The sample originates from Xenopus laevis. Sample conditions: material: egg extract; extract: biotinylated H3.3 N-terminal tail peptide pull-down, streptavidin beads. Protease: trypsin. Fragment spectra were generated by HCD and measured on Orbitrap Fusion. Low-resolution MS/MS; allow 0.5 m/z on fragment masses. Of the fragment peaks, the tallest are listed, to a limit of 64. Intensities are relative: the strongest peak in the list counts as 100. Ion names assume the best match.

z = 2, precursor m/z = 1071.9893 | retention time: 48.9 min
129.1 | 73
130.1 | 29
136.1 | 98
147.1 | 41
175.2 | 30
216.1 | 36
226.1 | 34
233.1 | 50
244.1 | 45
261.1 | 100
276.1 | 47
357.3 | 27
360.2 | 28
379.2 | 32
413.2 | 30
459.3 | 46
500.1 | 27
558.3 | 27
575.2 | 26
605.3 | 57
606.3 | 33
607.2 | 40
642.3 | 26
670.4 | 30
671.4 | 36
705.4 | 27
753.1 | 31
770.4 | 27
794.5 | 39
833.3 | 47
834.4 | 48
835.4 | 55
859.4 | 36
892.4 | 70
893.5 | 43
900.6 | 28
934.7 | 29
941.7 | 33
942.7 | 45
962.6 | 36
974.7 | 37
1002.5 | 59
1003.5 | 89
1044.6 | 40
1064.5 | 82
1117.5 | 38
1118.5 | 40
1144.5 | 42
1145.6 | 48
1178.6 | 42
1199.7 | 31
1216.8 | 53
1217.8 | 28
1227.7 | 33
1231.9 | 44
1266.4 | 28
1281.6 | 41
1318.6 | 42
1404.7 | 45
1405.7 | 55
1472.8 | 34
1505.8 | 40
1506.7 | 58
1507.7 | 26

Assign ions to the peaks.
147.1 -> y1 +K; 276.1 -> y2 +E; 379.2 -> y3 +C; 605.3 -> y5 +PE; 1002.5 -> y8 +QRL; 1117.5 -> y9 +D; 1404.7 -> y12 +STV; 1505.8 -> y13 +T; 892.4 -> y15^2 +DY; 261.1 -> b2 +ME; 360.2 -> b3 +V; 934.7 -> b16^2; 129.1 -> y1-H2O; 233.1 -> a2; 136.1 -> imm(Y)

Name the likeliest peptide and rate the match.
MEVDYTSTVDQRLPECEK
P(correct): 0.99